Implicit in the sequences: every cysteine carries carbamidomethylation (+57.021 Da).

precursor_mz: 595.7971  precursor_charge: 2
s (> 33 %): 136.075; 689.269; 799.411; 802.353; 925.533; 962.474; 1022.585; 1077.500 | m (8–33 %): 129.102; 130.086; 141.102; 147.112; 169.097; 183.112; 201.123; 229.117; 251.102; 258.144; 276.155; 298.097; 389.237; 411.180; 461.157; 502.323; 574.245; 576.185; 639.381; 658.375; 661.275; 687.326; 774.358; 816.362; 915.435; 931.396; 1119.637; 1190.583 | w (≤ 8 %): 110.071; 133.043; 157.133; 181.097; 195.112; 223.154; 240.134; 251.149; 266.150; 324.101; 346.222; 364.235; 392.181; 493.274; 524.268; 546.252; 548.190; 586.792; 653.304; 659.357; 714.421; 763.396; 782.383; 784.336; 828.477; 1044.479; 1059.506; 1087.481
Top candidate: IDYCHLIEK
Assignment confidence: 99%
Molecular formula: C53H83N13O16S | Calculated monoisotopic mass: 1189.5801 Da | Mass error: -0.4 ppm | Explained intensity: 71% | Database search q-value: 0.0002 | Order taken from the database: none
Fragment ions: 147.112 y1 | 276.155 y2 | 389.237 y3 | 502.323 y4 | 639.381 y5 | 799.411 y6 | 962.474 y7 | 1077.500 y8 | 229.117 b2 | 392.181 b3 | 689.269 b5 | 802.353 b6 | 915.435 b7 | 1044.479 b8 | 129.102 y1-H2O | 130.086 y1-NH3 | 258.144 y2-H2O | 782.383 y6-NH3 | 784.336 b6-H2O | 201.123 a2 | 661.275 a5 | 774.358 a6 | 586.792 precursor-H2O(2+) | 1190.583 precursor | 223.154 internal HL-CO | 251.149 internal HL | 298.097 internal CH | 324.101 internal YC | 364.235 internal HLI | 411.180 internal CHL | 461.157 internal YCH | 493.274 internal HLIE | 574.245 internal YCHL | 576.185 internal DYCH | 110.071 immonium H | 133.043 immonium C(cam) | 136.075 immonium Y

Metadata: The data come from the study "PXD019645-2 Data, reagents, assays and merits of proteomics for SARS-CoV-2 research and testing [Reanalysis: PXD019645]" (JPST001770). Enzyme: trypsin. Acquisition instrument: Orbitrap Fusion Lumos.